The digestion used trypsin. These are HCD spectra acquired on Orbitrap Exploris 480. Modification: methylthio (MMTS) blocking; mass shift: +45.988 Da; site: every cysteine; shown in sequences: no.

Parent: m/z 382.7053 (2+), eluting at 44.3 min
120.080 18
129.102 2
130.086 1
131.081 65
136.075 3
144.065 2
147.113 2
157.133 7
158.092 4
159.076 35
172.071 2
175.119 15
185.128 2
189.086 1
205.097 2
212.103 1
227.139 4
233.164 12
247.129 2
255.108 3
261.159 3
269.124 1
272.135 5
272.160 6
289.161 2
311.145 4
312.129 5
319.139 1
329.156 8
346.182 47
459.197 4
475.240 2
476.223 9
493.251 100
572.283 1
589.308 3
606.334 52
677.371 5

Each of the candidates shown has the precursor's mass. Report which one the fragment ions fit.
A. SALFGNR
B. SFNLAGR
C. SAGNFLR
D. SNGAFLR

A, sequence SALFGNR.

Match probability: 99%
Ion assignments:
120.080 → imm F
131.081 → a2
157.133 → internal AL-CO
158.092 → y1-NH3
159.076 → b2
172.071 → internal GN
175.119 → y1
185.128 → internal AL
205.097 → internal FG
233.164 → internal LF-CO
247.129 → y4²⁺
261.159 → internal LF
272.135 → y2-NH3
272.160 → b3
289.161 → y2
319.139 → internal FGN
329.156 → y3-NH3
346.182 → y3
475.240 → y4-H2O
476.223 → y4-NH3
493.251 → y4
572.283 → b6-H2O
589.308 → y5-NH3
606.334 → y5
677.371 → y6